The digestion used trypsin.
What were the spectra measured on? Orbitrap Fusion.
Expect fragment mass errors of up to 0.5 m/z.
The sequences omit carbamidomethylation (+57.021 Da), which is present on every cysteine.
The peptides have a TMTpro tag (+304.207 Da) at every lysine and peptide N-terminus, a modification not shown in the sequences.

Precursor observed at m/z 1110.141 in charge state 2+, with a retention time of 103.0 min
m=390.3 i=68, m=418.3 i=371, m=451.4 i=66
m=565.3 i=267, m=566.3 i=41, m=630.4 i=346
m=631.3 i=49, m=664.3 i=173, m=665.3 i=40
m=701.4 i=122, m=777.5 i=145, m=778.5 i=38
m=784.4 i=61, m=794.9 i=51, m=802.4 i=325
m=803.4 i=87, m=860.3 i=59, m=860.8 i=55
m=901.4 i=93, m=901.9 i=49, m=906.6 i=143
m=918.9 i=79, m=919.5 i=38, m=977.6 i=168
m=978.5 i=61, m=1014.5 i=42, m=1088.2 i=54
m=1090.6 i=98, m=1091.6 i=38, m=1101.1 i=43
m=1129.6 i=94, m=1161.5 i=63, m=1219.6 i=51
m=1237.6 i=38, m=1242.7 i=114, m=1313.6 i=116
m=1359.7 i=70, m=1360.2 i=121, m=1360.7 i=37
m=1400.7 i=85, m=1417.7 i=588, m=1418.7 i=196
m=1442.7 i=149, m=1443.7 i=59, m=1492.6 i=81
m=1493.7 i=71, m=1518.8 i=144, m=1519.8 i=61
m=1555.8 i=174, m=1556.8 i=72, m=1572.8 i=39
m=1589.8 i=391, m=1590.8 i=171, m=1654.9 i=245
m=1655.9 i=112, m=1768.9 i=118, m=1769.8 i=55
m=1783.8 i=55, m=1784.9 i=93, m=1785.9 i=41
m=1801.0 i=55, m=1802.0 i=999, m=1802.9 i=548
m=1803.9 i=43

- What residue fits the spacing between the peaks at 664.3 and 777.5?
  Taking the difference yields 113.2, in agreement with leucine or isoleucine (L/I), residue mass 113.1.

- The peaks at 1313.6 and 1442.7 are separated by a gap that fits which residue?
  The separation is 129.1, consistent with glutamate (E) at residue mass 129.0.

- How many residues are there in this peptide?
  It has 15 residues.

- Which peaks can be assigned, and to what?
  - 390.3: a1+
- 418.3: b1+
- 451.4: y1+
- 565.3: y2+
- 566.3: y2+ isotope
- 630.4: b3+
- 631.3: b3+ isotope
- 664.3: y3+
- 665.3: y3+ isotope
- 701.4: b4+
- 777.5: y4+
- 778.5: y4+ isotope
- 784.4: b5-H2O+
- 802.4: b5+
- 803.4: b5+ isotope
- 901.4: y14++
- 906.6: y5+
- 977.6: y6+
- 978.5: y6+ isotope
- 1090.6: y7+
- 1091.6: y7+ isotope
- 1101.1: p-H2O++
- 1129.6: b8+
- 1219.6: y8+
- 1242.7: b9+
- 1313.6: b10+
- 1400.7: y10-NH3+
- 1417.7: y10+
- 1418.7: y10+ isotope
- 1442.7: b11+
- 1443.7: b11+ isotope
- 1518.8: y11+
- 1519.8: y11+ isotope
- 1555.8: b12+
- 1556.8: b12+ isotope
- 1572.8: y12-NH3+
- 1589.8: y12+
- 1590.8: y12+ isotope
- 1654.9: b13+
- 1655.9: b13+ isotope
- 1768.9: b14+
- 1769.8: b14+ isotope
- 1783.8: y14-H2O+
- 1784.9: y14-NH3+
- 1785.9: y14-NH3+ isotope
- 1802.0: y14+
- 1802.9: y14+ isotope

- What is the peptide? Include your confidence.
    LPDATPTELAELVNK: almost certain

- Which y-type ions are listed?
  y1, y2, y3, y4, y5, y6, y7, y8, y10, y11, y12 and y14.

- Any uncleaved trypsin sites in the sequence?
  No, none.